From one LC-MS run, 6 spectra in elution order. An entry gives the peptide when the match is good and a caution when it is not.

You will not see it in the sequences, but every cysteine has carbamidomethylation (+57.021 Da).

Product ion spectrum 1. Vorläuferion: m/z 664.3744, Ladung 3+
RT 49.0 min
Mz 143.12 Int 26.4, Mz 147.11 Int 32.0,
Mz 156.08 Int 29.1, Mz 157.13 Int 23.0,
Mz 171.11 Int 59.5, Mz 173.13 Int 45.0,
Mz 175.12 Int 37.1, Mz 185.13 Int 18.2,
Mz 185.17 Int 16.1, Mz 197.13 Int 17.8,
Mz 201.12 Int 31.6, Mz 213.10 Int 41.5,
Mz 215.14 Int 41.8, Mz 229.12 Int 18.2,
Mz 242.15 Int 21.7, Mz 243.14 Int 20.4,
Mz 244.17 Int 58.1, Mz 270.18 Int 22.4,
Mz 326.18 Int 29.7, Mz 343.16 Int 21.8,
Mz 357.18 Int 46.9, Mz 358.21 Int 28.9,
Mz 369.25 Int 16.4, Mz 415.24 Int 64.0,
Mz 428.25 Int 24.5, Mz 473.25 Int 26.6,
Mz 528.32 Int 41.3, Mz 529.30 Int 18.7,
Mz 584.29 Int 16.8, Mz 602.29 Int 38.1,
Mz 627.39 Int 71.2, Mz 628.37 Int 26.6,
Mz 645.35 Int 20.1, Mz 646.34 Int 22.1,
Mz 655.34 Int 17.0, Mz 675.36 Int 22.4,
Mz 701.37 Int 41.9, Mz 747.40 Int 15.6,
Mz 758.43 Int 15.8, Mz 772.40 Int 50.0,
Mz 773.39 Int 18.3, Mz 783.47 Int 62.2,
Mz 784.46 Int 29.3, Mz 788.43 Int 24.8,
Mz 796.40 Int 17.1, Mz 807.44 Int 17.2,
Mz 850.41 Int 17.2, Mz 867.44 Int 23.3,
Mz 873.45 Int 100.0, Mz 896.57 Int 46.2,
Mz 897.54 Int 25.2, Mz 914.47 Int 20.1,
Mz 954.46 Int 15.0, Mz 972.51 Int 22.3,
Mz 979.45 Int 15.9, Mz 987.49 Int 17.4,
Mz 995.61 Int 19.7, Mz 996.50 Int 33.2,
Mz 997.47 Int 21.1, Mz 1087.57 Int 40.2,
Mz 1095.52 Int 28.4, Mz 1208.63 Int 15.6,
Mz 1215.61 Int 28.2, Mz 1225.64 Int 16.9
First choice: ALGQNPTNAEVLK[+27.9949]VLGNPK 90%
Bonds covered: 13 of 18
Explained peaks:
627.39 y6
415.24 y4
783.47 y7
244.17 y2
896.57 y8
528.32 y5
996.50 b10
147.11 y1
358.21 y3
867.44 b9
157.13 a2
270.18 internal-VLG
242.15 b3
914.47 b18-17^2
995.61 y9
185.13 b2
850.41 b9-17
796.40 b8
369.25 internal-VLK[+27.9949]
979.45 b10-17
1208.63 b12

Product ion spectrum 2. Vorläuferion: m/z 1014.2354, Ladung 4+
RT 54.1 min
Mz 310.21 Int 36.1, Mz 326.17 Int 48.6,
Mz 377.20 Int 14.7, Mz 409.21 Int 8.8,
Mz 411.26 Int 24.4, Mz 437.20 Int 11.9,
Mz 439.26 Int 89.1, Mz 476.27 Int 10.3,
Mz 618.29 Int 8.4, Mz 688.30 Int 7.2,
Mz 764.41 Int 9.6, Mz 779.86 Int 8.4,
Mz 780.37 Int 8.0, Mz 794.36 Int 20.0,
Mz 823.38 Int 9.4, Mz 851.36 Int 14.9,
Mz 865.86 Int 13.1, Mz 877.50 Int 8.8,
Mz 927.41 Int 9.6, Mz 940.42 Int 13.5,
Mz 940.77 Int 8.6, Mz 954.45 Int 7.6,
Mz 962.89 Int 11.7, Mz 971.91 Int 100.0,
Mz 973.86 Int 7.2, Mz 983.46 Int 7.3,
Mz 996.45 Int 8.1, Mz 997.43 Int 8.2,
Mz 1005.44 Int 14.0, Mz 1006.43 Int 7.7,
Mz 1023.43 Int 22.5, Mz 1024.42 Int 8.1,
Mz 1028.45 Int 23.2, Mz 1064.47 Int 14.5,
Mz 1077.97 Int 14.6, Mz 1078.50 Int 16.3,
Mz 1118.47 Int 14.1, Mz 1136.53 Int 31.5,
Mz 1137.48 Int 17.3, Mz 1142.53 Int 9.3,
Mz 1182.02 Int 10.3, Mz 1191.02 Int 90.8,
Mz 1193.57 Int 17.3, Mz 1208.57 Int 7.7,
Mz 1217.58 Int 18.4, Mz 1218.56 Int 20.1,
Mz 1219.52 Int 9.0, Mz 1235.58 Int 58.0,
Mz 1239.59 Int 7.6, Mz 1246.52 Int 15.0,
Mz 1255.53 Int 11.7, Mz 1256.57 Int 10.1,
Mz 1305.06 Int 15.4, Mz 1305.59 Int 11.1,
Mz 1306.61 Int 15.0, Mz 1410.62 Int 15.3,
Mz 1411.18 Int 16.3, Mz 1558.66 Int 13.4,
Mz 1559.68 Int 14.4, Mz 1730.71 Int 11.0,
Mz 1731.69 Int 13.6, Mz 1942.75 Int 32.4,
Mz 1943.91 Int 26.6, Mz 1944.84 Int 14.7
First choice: YASICQQN[+0.9840]GLVPIVEPEVIPDGDHDLEHCQYVTEK 75%; anything else 25%
Explained peaks:
971.91 y16^2
1191.02 y20^2
1235.58 b11
1028.45 y17^2
1023.43 b9
1218.56 b11-17
794.36 y20^3
1217.58 b11-18
1305.06 y22^2
1246.52 y21-18^2
1306.61 y10
851.36 b7
377.20 y3
1077.97 y18^2
1064.47 y8
1559.68 y12 13C
1118.47 b10-18
940.42 y24^3
1558.66 y12
865.86 y14^2
962.89 y16-18^2
1255.53 y21^2
1730.71 y14
476.27 y4
1182.02 y20-18^2
927.41 y7
1142.53 y19^2
779.86 y12^2

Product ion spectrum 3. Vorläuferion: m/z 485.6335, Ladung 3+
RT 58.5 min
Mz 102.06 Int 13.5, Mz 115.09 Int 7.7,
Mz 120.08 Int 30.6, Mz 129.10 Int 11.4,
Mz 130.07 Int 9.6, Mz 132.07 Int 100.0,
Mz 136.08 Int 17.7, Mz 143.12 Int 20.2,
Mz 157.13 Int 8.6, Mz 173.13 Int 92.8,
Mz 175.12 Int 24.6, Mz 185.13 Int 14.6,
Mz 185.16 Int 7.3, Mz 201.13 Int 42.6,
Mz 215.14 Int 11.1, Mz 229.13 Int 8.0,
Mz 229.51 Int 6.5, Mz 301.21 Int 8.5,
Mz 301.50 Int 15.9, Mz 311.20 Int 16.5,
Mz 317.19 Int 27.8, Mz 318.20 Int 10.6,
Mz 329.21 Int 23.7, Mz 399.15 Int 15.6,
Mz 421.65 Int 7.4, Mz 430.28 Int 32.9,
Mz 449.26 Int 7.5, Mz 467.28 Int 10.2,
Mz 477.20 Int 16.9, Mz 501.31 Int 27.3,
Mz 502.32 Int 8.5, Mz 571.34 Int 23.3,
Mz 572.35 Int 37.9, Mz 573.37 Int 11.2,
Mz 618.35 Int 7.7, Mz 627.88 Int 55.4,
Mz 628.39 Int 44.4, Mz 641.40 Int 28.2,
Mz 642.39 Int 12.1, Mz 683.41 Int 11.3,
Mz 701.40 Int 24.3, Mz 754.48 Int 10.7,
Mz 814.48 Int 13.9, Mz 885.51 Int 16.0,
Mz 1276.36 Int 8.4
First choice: SLLNK[+14.0157]AIEAALAAR 85%; anything else 15%
Bonds covered: 10 of 13
Source protein: Delta-1-pyrroline-5-carboxylate dehydrogenase, mitochondrial (ALDH4A1, P30038)
Protein's organism: Homo sapiens
Explained peaks:
173.13 a2
627.88 y12^2
201.13 b2
572.35 y6
430.28 y4
641.40 b6
317.19 y3
501.31 y5
175.12 y1
701.40 y7
571.34 y11^2
885.51 y9
185.13 internal-AI
814.48 y8
102.06 imm. E
754.48 b7
157.13 internal-AI-28
229.13 y2-17

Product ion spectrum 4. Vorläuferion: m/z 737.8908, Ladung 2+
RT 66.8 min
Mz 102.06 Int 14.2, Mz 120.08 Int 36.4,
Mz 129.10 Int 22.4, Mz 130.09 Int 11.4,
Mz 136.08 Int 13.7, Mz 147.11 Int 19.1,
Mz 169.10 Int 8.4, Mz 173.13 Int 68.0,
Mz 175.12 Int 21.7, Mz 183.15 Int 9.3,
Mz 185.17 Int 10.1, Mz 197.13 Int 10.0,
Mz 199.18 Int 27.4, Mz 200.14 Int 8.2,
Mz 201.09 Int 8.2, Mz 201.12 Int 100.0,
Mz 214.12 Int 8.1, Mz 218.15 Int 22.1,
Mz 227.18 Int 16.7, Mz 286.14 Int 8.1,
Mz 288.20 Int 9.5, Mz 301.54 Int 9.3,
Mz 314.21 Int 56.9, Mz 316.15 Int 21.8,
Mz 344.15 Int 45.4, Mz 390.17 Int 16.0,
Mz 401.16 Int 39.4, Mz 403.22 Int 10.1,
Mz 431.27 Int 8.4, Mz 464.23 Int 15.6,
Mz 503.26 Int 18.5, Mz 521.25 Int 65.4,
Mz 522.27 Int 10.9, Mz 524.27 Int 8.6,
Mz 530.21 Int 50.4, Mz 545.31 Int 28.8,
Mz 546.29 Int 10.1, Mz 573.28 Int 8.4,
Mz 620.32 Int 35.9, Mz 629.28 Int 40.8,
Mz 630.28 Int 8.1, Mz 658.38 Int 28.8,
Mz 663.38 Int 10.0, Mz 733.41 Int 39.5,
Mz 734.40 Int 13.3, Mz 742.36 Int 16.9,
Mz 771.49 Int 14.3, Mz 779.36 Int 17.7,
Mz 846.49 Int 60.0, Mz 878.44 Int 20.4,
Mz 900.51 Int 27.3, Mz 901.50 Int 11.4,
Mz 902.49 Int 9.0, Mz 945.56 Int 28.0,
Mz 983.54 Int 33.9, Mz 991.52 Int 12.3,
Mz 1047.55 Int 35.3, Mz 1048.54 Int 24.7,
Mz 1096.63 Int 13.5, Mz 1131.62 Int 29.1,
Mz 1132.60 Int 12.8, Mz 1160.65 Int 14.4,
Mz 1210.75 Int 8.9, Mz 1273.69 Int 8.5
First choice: [+27.9949]-SDIGEVILVGGMTR 90%
Bonds covered: 9 of 13
Source protein: Stress-70 protein, mitochondrial (HSPA9, P38646)
Protein's organism: Homo sapiens
Explained peaks:
521.25 y5
846.49 y8
530.21 b5
344.15 b3
629.28 b6
401.16 b4
620.32 y6
1131.62 y11
945.56 y9
316.15 a3
175.12 y1
742.36 b7
464.23 y4
102.06 imm. E
286.14 internal-DIG

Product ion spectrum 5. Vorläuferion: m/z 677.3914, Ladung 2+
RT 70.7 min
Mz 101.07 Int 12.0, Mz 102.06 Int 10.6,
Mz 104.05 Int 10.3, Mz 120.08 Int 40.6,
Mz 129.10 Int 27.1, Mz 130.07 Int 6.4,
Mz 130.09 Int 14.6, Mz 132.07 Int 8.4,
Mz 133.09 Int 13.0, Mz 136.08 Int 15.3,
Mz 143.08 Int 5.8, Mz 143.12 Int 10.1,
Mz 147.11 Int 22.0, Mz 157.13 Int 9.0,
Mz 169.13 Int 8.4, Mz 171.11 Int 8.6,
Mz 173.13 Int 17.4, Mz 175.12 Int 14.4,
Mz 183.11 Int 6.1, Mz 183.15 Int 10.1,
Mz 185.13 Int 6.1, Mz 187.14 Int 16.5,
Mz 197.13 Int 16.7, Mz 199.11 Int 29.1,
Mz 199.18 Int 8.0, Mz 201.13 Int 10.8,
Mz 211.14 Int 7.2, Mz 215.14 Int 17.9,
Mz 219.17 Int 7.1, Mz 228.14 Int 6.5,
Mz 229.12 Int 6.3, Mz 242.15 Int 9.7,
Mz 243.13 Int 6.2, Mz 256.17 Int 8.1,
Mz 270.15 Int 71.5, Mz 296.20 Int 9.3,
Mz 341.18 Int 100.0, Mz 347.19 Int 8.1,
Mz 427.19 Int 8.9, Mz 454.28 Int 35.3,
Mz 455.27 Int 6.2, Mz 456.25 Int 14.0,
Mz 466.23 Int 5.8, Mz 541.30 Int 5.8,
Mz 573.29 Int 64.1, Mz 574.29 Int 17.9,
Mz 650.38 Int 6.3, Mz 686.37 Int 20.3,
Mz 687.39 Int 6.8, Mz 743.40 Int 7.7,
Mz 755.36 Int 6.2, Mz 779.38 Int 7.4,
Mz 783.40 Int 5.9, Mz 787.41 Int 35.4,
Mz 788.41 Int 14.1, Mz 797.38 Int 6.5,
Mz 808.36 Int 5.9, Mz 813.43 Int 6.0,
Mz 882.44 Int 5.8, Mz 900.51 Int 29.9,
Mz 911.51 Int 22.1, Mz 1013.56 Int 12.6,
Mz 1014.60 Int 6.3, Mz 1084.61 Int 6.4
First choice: [+27.9949]-AVAALLTIPEAEK 90%
Bonds covered: 9 of 12
Source protein: Cullin-associated NEDD8-dissociated protein 1 (CAND1, Q86VP6)
Protein's organism: Homo sapiens
Explained peaks:
341.18 b4
270.15 b3
573.29 y5
787.41 y7
454.28 b5
900.51 y8
199.11 b2
129.10 y1-18
147.11 y1
686.37 y6
215.14 internal-LT
197.13 internal-LT-18
187.14 internal-LT-28
130.09 y1-17
102.06 imm. E
183.15 internal-IP-28
242.15 a3
157.13 internal-AL-28
427.19 internal-PEAE
171.11 a2
347.19 y3
211.14 internal-IP
1084.61 y10
650.38 b7-18
185.13 internal-AL

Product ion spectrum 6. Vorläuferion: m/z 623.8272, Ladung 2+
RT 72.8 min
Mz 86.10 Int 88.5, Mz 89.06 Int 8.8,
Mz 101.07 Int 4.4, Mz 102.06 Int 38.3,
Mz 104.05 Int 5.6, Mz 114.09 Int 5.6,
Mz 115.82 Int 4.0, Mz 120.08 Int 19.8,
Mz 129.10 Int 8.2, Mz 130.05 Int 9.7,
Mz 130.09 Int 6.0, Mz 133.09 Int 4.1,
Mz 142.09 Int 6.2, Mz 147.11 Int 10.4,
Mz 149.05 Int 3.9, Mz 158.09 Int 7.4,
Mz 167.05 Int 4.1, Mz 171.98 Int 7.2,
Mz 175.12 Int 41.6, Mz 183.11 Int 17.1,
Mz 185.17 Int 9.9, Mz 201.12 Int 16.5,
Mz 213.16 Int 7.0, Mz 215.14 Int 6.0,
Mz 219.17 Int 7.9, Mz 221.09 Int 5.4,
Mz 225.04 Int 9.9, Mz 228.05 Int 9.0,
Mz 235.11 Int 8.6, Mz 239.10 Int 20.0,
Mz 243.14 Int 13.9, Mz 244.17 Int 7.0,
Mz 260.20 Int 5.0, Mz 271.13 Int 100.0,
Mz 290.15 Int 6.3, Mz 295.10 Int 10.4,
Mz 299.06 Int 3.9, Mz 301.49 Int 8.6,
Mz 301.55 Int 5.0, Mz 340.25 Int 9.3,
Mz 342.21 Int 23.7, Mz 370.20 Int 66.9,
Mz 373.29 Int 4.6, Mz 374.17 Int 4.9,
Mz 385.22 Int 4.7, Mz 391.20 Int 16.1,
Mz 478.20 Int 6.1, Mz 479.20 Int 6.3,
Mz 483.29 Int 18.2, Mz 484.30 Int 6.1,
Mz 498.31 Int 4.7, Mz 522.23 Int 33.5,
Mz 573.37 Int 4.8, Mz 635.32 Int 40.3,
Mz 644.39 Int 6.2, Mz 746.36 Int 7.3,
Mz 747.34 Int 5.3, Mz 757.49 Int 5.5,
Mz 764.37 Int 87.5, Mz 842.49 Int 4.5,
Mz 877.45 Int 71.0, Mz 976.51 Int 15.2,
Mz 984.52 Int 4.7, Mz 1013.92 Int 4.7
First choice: [+27.9949]-IEVIEIMTDR 90%
Bonds covered: 9 of 9
Explained peaks:
271.13 b2
86.10 imm. L/I
764.37 y6
877.45 y7
370.20 b3
175.12 y1
635.32 y5
102.06 imm. E
522.23 y4
342.21 a3
483.29 b4
391.20 y3
243.14 a2
185.17 internal-VI-28
158.09 y1-17
213.16 internal-VI
290.15 y2
142.09 b1
104.05 imm. M
114.09 a1
747.34 y6-17
374.17 y3-17

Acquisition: Sampled organism(s): Homo sapiens. The sample: material: kidney biopsy, formalin-fixed paraffin-embedded; clinical group: focal segmental glomerulosclerosis (children). Protease: trypsin. MS instrument: Q Exactive HF | fragmentation: HCD.